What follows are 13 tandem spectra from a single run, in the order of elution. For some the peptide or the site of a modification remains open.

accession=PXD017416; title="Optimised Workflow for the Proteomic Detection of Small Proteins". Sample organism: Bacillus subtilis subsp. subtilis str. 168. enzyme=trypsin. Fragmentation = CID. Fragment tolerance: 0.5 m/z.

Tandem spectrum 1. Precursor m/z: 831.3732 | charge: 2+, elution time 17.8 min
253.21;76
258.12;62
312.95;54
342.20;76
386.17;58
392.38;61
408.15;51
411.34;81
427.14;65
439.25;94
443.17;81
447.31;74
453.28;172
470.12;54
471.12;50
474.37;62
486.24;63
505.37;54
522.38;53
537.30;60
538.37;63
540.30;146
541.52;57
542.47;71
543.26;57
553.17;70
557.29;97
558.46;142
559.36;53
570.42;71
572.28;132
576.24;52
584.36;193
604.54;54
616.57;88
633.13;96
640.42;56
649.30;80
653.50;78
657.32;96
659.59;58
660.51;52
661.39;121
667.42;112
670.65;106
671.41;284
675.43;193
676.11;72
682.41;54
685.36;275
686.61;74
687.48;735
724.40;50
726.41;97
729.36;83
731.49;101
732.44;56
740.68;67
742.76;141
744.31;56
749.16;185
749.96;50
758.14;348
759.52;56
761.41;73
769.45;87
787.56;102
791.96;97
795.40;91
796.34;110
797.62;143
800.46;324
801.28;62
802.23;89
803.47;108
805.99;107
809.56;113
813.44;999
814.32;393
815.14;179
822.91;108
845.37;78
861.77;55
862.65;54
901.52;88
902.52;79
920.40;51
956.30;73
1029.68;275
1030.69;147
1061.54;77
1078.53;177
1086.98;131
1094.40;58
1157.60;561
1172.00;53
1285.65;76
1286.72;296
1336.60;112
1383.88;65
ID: (cam)-LREQSETQGAENNE [70%]
Peak assignments:
439.25: b3-NH3
505.37: y4
576.24: y5
584.36: b4
653.50: b5-H2O
671.41: b5
744.31: y7-NH3
758.14: b13^2+
761.41: y7
800.46: b6
801.28: b6 isotope
845.37: y8-NH3
901.52: b7
1029.68: b8
1030.69: b8 isotope
1061.54: y10-NH3
1078.53: y10
1157.60: b10
1286.72: b11

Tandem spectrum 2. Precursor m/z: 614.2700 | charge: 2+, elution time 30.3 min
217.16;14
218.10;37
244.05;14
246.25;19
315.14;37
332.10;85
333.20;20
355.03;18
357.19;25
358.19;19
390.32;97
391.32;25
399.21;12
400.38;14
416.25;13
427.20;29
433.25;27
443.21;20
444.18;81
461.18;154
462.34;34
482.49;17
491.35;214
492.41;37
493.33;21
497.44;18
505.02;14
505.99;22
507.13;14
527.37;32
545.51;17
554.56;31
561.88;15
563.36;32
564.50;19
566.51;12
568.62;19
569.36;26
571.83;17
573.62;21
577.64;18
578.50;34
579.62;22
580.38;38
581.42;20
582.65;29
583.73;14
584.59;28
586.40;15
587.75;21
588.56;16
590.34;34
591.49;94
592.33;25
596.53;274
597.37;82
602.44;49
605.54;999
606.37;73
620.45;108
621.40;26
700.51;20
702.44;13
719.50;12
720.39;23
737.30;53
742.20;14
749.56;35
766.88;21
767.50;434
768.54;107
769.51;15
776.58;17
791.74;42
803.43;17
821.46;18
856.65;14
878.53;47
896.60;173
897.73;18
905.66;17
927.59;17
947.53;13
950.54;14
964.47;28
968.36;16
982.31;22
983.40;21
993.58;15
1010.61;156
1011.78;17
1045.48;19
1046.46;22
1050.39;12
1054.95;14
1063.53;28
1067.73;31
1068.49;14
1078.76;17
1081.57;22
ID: C(cam)GNEFETGSVK [99%]
Peak assignments:
218.10: b2
315.14: b3-NH3
332.10: b3
390.32: y4
391.32: y4 isotope
433.25: a4
443.21: b4-H2O
444.18: b4-NH3
461.18: b4
462.34: b4 isotope
491.35: y5
492.41: y5 isotope
590.34: b5-H2O
602.44: y6-H2O
605.54: p-H2O^2+
620.45: y6
621.40: y6 isotope
720.39: b6-NH3
737.30: b6
767.50: y7
768.54: y7 isotope
878.53: y8-H2O
896.60: y8
897.73: y8 isotope
964.47: b9-H2O
982.31: b9
1010.61: y9
1011.78: y9 isotope
1063.53: b10-H2O
1081.57: b10

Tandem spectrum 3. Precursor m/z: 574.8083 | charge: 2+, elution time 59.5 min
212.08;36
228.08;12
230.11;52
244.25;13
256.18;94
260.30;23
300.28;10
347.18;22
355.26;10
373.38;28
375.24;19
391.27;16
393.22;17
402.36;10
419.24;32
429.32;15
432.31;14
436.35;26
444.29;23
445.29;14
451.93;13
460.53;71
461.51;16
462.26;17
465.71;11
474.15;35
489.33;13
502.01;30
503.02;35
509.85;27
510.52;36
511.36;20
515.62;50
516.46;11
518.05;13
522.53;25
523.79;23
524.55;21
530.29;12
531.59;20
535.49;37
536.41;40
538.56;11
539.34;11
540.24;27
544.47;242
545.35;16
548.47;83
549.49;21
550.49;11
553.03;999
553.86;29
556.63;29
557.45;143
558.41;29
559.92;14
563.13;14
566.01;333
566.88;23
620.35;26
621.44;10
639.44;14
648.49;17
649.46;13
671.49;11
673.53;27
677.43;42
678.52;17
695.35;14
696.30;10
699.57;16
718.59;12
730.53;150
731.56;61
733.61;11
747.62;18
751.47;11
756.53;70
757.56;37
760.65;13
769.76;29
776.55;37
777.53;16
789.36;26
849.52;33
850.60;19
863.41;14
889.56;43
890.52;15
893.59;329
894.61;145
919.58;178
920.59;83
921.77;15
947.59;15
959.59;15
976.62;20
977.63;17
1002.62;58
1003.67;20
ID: unassigned

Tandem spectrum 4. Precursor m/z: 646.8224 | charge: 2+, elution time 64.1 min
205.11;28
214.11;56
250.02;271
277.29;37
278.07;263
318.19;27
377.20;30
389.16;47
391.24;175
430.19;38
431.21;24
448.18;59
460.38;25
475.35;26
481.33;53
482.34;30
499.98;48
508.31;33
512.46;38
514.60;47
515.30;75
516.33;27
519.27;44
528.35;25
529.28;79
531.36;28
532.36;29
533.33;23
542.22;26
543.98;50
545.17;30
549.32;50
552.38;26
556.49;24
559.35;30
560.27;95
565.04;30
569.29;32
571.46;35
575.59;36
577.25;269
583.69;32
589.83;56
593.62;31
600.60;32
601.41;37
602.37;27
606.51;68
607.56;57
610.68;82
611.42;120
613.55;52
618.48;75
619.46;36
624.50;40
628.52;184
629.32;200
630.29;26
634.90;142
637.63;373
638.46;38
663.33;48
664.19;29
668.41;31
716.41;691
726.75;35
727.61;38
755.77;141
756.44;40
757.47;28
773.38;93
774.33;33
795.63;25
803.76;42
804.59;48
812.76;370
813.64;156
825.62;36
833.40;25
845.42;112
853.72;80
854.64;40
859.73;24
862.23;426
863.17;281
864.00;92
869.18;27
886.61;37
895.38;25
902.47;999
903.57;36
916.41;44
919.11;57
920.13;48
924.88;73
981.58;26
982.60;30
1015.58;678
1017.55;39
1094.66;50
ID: (cam)-GYLGEPELTEK [55%]
Peak assignments:
250.02: a2
278.07: b2
377.20: y3
391.24: b3
430.19: b4-H2O
448.18: b4
559.35: b5-H2O
560.27: b5-NH3
577.25: b5
601.41: y5-H2O
637.63: p-H2O^2+
716.41: y6
845.42: y7
902.47: y8
903.57: y8 isotope
916.41: b8
1015.58: y9
1017.55: b9

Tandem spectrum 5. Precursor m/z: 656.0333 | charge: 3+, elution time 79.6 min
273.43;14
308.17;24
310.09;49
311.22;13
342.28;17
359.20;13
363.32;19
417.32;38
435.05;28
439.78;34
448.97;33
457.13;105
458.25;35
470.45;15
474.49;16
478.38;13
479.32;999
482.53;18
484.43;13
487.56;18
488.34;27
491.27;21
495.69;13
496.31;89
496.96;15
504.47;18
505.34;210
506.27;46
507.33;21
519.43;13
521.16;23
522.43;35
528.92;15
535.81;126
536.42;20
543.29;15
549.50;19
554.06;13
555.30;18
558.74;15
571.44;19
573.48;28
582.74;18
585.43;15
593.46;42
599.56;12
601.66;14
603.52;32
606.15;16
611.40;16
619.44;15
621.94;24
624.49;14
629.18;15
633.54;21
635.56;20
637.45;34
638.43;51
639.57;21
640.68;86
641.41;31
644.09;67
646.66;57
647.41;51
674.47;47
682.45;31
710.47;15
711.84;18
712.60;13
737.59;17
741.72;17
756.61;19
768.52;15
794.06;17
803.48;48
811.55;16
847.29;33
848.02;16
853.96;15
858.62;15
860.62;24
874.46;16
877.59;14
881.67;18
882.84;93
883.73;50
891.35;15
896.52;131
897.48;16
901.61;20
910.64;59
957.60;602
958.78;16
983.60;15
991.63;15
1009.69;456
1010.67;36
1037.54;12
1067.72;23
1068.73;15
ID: AGSGSKPTPLLPGEAETILK [99%]
Peak assignments:
448.97: b10^2+
479.32: y9^2+
488.34: b6
496.31: b11-H2O^2+
505.34: b11^2+
535.81: y10^2+
603.52: y5
640.68: y12^2+
674.47: y6
803.48: y7
860.62: y8
896.52: b10
897.48: b10 isotope
957.60: y9
958.78: y9 isotope
1009.69: b11
1010.67: b11 isotope

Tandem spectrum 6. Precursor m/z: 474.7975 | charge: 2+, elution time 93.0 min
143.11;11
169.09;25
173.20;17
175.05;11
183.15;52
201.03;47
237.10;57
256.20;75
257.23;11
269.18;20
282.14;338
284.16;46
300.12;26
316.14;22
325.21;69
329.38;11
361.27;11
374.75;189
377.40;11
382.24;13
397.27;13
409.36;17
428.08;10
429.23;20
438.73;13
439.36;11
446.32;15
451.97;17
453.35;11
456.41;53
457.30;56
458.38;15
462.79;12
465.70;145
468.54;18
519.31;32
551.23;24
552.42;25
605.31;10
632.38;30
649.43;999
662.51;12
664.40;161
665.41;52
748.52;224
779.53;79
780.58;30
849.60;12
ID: VTVPVAIHL [99%]
Peak assignments:
183.15: b2-H2O
201.03: b2
269.18: y2
282.14: b3-H2O
300.12: b3
325.21: y6^2+
374.75: y7^2+
465.70: p-H2O^2+
552.42: y5
649.43: y6
748.52: y7

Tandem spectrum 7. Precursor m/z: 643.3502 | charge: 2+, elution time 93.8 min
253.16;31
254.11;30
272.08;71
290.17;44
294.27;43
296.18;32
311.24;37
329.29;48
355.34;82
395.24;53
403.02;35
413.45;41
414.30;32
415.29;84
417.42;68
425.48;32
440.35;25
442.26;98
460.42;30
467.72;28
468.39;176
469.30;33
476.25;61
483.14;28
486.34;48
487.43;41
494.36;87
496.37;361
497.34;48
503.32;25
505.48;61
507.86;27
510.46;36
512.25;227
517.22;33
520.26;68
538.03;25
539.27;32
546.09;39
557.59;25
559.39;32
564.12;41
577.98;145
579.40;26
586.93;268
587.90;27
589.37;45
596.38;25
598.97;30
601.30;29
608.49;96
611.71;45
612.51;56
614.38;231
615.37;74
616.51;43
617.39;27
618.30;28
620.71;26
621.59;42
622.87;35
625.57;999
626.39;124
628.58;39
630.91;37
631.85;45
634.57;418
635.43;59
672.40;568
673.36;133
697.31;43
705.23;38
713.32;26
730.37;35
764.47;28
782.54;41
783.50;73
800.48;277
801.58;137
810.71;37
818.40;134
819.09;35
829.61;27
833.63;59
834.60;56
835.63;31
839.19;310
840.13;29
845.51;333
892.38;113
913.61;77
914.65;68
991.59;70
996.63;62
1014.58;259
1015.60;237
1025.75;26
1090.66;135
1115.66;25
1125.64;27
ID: (cam)-LTTLQPVWDR [70%]
Peak assignments:
290.17: y2
355.34: b3-H2O
468.39: b4-H2O
469.30: b4-H2O isotope
476.25: y3
486.34: b4
596.38: b5-H2O
614.38: b5
615.37: b5 isotope
634.57: p-H2O^2+
672.40: y5
673.36: y5 isotope
800.48: y6
801.58: y6 isotope
913.61: y7
1014.58: y8
1115.66: y9

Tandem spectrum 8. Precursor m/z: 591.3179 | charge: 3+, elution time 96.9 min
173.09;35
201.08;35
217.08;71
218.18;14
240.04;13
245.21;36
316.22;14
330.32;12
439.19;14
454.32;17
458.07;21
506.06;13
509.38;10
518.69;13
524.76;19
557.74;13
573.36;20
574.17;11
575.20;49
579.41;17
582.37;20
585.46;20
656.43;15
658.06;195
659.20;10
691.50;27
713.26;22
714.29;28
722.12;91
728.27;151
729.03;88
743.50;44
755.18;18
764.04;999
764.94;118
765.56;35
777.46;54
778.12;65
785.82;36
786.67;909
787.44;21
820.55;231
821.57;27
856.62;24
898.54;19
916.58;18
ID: TVEQPFTILSAPH(cam)FK [70%]
Peak assignments:
173.09: a2
201.08: b2
458.07: b4
658.06: y11^2+
722.12: y12^2+
743.50: y6
777.46: y13-H2O^2+
786.67: y13^2+
856.62: y7

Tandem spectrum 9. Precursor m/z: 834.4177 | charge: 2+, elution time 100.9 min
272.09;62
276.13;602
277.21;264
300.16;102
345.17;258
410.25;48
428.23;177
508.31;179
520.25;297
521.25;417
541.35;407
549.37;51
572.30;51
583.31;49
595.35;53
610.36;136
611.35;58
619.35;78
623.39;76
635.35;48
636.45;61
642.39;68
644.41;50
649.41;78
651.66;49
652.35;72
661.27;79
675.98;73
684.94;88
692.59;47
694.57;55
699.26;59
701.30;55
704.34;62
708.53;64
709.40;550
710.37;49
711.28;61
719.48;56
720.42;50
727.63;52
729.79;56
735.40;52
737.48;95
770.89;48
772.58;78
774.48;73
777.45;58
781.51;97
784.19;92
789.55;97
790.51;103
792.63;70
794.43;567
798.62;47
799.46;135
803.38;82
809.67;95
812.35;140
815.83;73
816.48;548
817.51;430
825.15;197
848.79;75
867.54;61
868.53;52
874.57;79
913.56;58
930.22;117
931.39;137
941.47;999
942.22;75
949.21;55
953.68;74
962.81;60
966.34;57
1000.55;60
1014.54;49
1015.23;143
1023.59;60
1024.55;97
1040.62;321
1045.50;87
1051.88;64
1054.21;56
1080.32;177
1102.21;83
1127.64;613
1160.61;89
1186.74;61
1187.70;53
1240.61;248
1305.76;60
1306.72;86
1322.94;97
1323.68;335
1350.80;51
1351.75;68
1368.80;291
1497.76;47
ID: (cam)-LEQLSVFGNDYPTK [80%]
Peak assignments:
300.16: b2
345.17: y3
410.25: b3-H2O
428.23: b3
508.31: y4
521.25: y9^2+
541.35: b4
610.36: b5-H2O
623.39: y5
684.94: y12^2+
709.40: b6-H2O
737.48: y6
777.45: y7-NH3
794.43: y7
874.57: b7
913.56: b8-H2O
931.39: b8
941.47: y8
1023.59: y9-NH3
1040.62: y9
1045.50: b9
1127.64: y10
1160.61: b10
1240.61: y11
1306.72: b11-NH3
1323.68: b11
1350.80: y12-H2O
1351.75: y12-NH3
1368.80: y12
1497.76: y13

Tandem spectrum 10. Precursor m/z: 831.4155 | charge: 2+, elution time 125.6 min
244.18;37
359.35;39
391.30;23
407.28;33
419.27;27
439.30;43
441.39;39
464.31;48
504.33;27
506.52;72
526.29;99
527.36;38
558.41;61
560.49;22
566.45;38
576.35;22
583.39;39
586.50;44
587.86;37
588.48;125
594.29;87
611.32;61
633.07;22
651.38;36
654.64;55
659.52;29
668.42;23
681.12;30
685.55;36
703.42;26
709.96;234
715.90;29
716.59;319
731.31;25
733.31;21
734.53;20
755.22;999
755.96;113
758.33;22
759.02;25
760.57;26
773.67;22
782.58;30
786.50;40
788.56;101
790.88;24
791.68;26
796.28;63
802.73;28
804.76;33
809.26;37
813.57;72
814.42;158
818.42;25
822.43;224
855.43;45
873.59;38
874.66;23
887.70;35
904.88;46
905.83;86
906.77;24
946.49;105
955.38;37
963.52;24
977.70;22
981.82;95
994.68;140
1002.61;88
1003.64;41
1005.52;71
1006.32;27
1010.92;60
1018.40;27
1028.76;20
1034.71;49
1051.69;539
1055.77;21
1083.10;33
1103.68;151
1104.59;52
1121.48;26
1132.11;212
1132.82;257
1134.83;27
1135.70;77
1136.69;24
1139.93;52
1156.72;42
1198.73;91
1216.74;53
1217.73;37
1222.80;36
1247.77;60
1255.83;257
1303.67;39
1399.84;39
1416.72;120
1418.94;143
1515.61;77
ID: (cam)-GEYGFGYDPIFIVK [55%] or GE(cam)YGFGYDPIFIVK [15%]
Too few site-determining ions to place the modification firmly.
Peak assignments (best match):
244.18: b2
359.35: y3
407.28: b3
464.31: b4
506.52: y4
526.29: y9^2+
583.39: a5
594.29: b5-NH3
611.32: b5
668.42: b6
709.96: y12^2+
716.59: y6
822.43: p-H2O^2+
946.49: b8
977.70: y8-NH3
994.68: y8
1034.71: y9-NH3
1051.69: y9
1156.72: b10
1198.73: y10
1255.83: y11
1303.67: b11
1416.72: b12
1418.94: y12

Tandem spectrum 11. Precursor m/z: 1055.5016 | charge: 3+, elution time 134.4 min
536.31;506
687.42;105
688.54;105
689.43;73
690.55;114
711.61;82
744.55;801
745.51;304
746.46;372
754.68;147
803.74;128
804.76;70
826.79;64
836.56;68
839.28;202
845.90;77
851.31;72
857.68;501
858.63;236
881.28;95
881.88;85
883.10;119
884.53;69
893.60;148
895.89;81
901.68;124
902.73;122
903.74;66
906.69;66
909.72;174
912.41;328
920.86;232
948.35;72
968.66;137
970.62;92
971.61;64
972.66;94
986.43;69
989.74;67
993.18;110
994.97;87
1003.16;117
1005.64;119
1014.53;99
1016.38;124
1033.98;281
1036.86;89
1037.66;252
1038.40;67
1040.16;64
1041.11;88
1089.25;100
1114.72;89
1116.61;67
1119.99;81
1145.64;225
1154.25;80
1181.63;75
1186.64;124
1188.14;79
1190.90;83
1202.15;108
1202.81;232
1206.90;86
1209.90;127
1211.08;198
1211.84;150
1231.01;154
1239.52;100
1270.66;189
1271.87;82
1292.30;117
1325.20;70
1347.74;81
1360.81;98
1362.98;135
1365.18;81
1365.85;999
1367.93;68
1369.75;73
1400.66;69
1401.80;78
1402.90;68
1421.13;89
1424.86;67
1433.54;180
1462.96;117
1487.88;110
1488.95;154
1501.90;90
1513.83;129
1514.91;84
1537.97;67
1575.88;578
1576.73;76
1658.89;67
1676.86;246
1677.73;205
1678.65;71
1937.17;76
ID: GIPGGQMANTEDVEN(deam)YPGFESILGPELSNK [45%] or GIPGGQMANTEDVENYPGFESILGPELSNK with an M+1 precursor [25%] or GIPGGQMAN(deam)TEDVENYPGFESILGPELSNK [5%]
Peak assignments (best match):
687.42: y6
744.55: y7
745.51: y7 isotope
857.68: y8
858.63: y8 isotope
948.35: y17^2+
970.62: y9
971.61: y9 isotope
1089.25: b21-H2O^2+
1119.99: y20^2+
1145.64: b22-H2O^2+
1186.64: y11
1202.15: b23-H2O^2+
1211.08: b23^2+
1239.52: b24^2+
1270.66: b13
1421.13: y26^2+
1487.88: y14
1488.95: y28-H2O^2+

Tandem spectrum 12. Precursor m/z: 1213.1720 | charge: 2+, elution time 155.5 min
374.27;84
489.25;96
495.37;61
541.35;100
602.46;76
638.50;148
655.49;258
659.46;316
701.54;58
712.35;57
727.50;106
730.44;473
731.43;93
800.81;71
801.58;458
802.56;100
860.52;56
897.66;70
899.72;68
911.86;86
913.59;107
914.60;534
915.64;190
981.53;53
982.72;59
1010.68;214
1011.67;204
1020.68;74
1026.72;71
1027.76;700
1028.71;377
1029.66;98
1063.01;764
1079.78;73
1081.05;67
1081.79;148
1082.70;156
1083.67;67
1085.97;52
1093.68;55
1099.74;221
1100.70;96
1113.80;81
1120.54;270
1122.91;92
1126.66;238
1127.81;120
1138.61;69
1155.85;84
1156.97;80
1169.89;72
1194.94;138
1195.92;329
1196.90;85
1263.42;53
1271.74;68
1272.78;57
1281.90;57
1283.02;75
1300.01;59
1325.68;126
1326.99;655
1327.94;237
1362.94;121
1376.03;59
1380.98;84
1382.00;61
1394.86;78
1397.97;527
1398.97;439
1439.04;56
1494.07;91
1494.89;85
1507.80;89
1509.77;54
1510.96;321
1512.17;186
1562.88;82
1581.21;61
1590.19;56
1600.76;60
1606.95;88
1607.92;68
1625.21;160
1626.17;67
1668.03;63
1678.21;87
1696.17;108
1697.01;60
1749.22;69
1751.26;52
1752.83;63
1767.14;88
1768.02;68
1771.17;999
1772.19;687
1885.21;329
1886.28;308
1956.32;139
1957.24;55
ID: SVDPAANPYLALSVLLAAGLD(cam)GIK [55%] or SVDPAANPYLALSVLLAAGLDGIK(cam) [10%]
Too few site-determining ions to place the modification firmly.
Peak assignments (best match):
489.25: y4
541.35: b6
602.46: y5
638.50: b7-NH3
655.49: b7
659.46: y6
730.44: y7
731.43: y7 isotope
801.58: y8
802.56: y8 isotope
914.60: y9
1010.68: b10-H2O or y10-NH3
1027.76: y10
1063.01: y21^2+
1081.79: b11-H2O
1082.70: b11-NH3
1083.67: b11-NH3 isotope
1099.74: b11
1100.70: b11 isotope
1120.54: y22^2+
1126.66: y11
1127.81: y11 isotope
1169.89: y23^2+
1271.74: a13
1281.90: b13-H2O
1300.01: b13
1326.99: y13
1327.94: y13 isotope
1380.98: y14-NH3 or b14-H2O
1397.97: y14
1398.97: y14 isotope
1494.07: b15-H2O or y15-NH3
1510.96: y15
1606.95: b16-H2O
1625.21: b16
1626.17: b16 isotope
1668.03: a17
1678.21: b17-H2O
1696.17: b17
1697.01: b17 isotope
1749.22: b18-H2O
1767.14: b18
1768.02: b18 isotope
1771.17: y17
1772.19: y17 isotope
1885.21: y18
1886.28: y18 isotope
1956.32: y19
1957.24: y19 isotope

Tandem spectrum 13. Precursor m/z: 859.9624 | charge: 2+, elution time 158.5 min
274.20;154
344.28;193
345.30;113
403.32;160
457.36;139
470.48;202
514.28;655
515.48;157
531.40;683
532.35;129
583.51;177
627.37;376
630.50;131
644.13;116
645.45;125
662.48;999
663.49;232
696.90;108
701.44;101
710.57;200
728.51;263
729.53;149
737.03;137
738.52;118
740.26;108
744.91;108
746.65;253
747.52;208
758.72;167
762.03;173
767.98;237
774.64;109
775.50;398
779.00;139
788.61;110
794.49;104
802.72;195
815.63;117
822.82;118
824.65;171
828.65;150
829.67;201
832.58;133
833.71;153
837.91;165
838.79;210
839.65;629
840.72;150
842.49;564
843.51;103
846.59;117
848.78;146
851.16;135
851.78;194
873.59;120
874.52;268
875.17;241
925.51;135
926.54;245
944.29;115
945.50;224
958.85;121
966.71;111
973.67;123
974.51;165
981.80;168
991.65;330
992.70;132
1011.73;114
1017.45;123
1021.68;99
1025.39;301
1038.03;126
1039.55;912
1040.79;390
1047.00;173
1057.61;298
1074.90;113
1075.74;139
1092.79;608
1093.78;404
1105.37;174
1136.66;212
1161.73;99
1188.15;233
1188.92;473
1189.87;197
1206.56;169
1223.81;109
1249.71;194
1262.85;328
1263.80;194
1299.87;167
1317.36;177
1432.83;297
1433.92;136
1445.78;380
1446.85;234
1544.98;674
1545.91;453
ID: (+26)-FAVLGLTESLMQEVR [90%]
Peak assignments:
274.20: y2
344.28: b3
403.32: y3
457.36: b4
514.28: b5
531.40: y4
532.35: y4 isotope
627.37: b6
662.48: y5
663.49: y5 isotope
710.57: b7-H2O
728.51: b7
729.53: b7 isotope
775.50: y6
839.65: b8-H2O
840.72: b8-H2O isotope
851.16: p-H2O^2+
926.54: b9-H2O
974.51: y8-NH3
991.65: y8
992.70: y8 isotope
1057.61: b10
1092.79: y9
1093.78: y9 isotope
1188.92: b11
1189.87: b11 isotope
1262.85: y11
1263.80: y11 isotope
1445.78: b13
1446.85: b13 isotope
1544.98: b14
1545.91: y14